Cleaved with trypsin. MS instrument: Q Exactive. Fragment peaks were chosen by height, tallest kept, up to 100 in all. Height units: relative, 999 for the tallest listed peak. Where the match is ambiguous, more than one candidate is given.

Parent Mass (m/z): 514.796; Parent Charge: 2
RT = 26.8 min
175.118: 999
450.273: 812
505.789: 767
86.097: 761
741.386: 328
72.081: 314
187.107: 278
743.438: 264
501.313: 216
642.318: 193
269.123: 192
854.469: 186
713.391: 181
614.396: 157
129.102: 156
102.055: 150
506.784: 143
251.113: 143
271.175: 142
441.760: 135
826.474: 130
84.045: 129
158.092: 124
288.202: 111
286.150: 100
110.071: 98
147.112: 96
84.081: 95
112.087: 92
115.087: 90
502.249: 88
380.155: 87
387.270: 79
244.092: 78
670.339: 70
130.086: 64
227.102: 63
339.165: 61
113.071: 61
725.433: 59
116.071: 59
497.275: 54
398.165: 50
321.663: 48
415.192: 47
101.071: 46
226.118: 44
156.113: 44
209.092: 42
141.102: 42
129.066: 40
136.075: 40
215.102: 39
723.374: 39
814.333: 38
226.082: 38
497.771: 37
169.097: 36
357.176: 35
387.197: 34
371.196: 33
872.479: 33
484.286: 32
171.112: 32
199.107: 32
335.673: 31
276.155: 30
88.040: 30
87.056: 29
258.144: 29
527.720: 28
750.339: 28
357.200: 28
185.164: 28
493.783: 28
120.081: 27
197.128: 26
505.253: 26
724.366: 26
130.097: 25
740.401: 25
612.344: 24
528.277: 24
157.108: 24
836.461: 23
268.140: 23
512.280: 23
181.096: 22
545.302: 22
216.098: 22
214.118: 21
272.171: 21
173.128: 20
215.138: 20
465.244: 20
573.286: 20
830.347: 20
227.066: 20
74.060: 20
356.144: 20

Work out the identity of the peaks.
immonium V = 72.081; immonium E-H2O = 84.045; immonium L/I = 86.097; immonium N = 87.056; a(1) = 102.055; immonium R-NH3 = 112.087; y(1)-H2O = 157.108; y(1)-NH3 = 158.092; y(1) = 175.118; int NV = 214.118; b(2)-H2O = 268.140; b(2)-NH3 = 269.123; y(2)-NH3 = 271.175; b(2) = 286.150; y(2) = 288.202; b(5)++ = 321.663; int EIN-H2O = 339.165; int EIN = 357.176; b(6)++ = 371.196; a(3) = 387.197; y(3) = 387.270; b(3)-NH3 = 398.165; b(3) = 415.192; y(7)-NH3++ = 441.760; y(7)++ = 450.273; y(4)-NH3 = 484.286; y(4) = 501.313; parent-H2O++ = 505.789; b(4) = 528.277; y(5) = 614.396; b(5) = 642.318; a(6) = 713.391; b(6)-H2O = 723.374; b(6)-NH3 = 724.366; y(6)-H2O = 725.433; b(6) = 741.386; y(6) = 743.438; a(7) = 826.474; b(7)-H2O = 836.461; b(7) = 854.469

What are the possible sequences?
{"EREINVIR": 0.99}

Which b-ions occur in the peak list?
b2, b3, b4, b5, b6 and b7.

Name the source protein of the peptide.
B30.2/SPRY domain-containing protein (LOC115571201, A0A671XAW3), residues 706 to 713; it is shared, with other genes numbering 17.

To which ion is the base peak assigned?
At m/z 175.118: y(1), corresponding to the last residue (R), charge 1+.